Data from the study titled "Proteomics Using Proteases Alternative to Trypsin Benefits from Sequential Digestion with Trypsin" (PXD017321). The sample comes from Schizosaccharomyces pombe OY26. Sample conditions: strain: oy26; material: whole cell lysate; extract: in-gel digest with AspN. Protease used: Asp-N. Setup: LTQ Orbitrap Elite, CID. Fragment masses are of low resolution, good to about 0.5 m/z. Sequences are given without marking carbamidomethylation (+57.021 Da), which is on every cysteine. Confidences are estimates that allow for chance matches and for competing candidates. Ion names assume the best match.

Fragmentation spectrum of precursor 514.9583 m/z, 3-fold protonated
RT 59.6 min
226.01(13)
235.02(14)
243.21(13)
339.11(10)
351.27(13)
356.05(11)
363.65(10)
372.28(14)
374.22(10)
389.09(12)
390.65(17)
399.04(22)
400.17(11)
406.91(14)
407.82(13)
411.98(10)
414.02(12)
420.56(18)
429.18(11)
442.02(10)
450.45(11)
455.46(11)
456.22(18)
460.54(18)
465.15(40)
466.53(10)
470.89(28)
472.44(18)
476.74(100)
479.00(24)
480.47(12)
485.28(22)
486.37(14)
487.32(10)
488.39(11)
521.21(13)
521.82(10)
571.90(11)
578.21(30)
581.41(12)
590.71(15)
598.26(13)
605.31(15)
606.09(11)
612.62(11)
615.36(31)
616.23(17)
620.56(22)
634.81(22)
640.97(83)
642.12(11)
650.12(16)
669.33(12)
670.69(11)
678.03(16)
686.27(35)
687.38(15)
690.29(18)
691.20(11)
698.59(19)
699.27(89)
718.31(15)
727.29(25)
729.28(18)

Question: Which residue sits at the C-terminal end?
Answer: That is glutamine (Q).

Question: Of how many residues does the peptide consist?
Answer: 13 residues in total.

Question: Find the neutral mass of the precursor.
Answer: From (m/z − 1.00728) × 3 we get 1541.853 Da.

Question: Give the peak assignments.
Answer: y3 389.09 | y5 615.36 | y6 686.27 | y12 3+ 476.74 | b6 729.28 | b7 2+ 429.18 | b8 2+ 465.15 | b9 2+ 521.21 | b10 2+ 578.21 | b11 2+ 634.81 | b12 2+ 699.27 | b5-H2O or y5-NH3 598.26 | y6 13C 687.38

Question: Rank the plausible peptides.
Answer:
  DSRKEIQAILNKQ (prob. 0.99)